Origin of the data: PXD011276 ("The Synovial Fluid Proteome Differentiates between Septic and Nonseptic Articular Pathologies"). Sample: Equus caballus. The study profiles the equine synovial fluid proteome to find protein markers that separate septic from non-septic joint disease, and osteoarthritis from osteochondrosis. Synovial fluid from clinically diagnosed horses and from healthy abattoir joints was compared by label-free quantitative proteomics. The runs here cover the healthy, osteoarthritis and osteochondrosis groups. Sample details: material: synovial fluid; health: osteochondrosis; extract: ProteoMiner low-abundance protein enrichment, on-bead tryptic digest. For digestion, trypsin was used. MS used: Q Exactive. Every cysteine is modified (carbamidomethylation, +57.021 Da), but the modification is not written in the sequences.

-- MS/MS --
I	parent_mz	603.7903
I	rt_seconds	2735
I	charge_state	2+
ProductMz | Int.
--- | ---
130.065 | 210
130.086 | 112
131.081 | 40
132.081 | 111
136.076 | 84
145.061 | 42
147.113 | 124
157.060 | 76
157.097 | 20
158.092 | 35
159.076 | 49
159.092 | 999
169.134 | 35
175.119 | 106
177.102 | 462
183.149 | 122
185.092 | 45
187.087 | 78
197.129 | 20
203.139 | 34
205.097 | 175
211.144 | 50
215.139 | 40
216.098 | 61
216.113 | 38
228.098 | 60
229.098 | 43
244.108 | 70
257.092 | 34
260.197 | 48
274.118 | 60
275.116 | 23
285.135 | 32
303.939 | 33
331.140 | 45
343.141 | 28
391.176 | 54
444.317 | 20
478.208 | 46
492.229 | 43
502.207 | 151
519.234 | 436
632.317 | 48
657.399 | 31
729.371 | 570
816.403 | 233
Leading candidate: FGWSPIPSCR - near certain
PTMs: only the fixed ones
Mass error: +0.7 ppm
Explained intensity: 73%
Bonds covered: 6 of 9
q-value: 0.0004
Protein: Complement factor H (CFH, F7E3H8)
Residues: 262-271
Measured neutral mass: 1205.566 Da
Labelled peaks:
Imm-W 159.092
y6 729.371
a2 177.102
y4 519.234
y7 816.403
b2 205.097
y4-NH3 502.207
internal PI-CO 183.149
y1 175.119
b2-H2O 187.087
internal GW 244.108
internal WS 274.118
b3 391.176
internal PI 211.144
y5 632.317
b4 478.208
internal SP 185.092
internal GWS 331.140
internal GW-CO 216.113
y1-NH3 158.092
internal SP-CO 157.097